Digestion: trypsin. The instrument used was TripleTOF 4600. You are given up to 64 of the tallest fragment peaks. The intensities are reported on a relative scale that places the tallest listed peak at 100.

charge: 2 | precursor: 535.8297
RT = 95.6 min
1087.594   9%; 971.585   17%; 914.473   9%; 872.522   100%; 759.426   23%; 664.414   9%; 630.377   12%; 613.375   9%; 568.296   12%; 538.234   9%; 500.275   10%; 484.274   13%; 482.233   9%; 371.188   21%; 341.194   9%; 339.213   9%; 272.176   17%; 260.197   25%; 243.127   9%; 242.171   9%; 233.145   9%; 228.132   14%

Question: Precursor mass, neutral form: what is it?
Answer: Take the m/z, subtract 1.00728, multiply what remains by 2, and you get 1069.645 Da.

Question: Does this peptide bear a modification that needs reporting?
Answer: No reportable modification.

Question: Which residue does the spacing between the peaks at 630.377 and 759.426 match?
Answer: The separation is 129.049, consistent with glutamate (E) at residue mass 129.043.

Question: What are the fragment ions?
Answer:
* 260.197 = y2
* 484.274 = int LEQL
* 630.377 = y5
* 664.414 = b6-H2O
* 759.426 = y6
* 872.522 = y7
* 971.585 = y8

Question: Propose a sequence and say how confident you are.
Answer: VVLEQLELK
Chance of being right: 99%